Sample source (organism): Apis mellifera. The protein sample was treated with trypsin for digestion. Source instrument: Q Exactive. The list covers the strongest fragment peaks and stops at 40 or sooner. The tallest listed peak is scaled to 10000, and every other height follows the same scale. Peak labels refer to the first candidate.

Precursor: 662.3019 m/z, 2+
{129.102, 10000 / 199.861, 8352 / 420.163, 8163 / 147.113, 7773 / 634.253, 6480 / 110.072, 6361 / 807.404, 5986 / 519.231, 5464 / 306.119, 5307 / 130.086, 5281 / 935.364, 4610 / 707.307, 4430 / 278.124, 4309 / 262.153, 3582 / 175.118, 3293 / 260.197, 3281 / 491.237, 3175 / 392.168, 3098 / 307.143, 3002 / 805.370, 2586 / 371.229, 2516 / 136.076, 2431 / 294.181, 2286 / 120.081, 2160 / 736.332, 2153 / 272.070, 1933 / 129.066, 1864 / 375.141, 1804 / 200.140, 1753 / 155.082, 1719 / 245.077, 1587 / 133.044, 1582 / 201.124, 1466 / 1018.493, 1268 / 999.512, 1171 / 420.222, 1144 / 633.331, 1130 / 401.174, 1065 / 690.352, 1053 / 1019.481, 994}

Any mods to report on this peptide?
Yes, report cyclisation to pyroglutamate on the N-terminus.

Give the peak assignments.
y1 +K at 147.113; y2 +L at 260.197; y5 +WDE at 690.352; y6 +D at 805.370; y8 +NV at 1018.493; b3 +[-17.0265]-QGH at 306.119; b4 +N at 420.163; b5 +V at 519.231; b6 +D at 634.253; b8 +WD at 935.364; y1-H2O at 129.102; y1-NH3 at 130.086; y3-H2O at 371.229; a3 at 278.124; a4 at 392.168; a5 at 491.237; int DE at 245.077; H immonium at 110.072

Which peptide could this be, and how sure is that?
[-17.0265]-QGHNVDWDELK (confidence 99%)

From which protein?
pyridoxal 5'-phosphate synthase (551533, A0A7M7GNY9), residues 178 to 188.

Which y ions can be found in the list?
y1, y2, y5, y6 and y8.